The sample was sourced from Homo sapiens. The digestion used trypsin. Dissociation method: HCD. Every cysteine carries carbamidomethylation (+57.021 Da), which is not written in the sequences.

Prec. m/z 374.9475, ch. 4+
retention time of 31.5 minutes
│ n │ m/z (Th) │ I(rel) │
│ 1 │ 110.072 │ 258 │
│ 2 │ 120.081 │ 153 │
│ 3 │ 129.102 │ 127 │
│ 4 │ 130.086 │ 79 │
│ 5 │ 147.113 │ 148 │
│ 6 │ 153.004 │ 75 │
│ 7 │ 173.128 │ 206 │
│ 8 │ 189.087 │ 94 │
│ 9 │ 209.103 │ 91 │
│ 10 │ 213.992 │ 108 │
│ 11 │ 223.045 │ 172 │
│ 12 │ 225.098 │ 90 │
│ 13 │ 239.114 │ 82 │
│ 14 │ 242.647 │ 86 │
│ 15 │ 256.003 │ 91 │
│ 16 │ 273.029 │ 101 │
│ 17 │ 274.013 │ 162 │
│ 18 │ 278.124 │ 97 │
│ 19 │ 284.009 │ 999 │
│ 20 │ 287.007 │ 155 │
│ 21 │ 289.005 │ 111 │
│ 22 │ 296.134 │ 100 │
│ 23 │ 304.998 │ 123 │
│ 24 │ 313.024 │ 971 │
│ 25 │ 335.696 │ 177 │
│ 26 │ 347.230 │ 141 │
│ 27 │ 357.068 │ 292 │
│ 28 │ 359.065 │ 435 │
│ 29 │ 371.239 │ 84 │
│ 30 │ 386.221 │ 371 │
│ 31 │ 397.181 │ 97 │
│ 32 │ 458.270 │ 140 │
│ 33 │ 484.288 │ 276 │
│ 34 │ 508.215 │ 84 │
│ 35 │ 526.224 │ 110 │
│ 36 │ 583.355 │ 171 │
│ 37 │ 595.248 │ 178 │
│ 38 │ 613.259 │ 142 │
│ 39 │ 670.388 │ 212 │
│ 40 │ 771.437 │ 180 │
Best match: SAHTQ(+0.98)SLTSVHSIK - 0.99
Molecular formula: C63H105N19O23
Monoisotopic mass: 1495.7631 Da
Neutral mass: 1495.761 Da
Residues the ladder does not order: S1-H3, S12-I13
Interpreted peaks: Imm-H 110.07; y1-H2O 129.10; y1-NH3 130.09; y1 147.11; y4²⁺ 242.65; b3-H2O 278.12; b3 296.13; y6²⁺ 335.70; y3 347.23; y7²⁺ 386.22; b4 397.18; y4 484.29; b5-H2O 508.22; b5 526.22; y5 583.36; b6-H2O 595.25; b6 613.26; y6 670.39; y7 771.44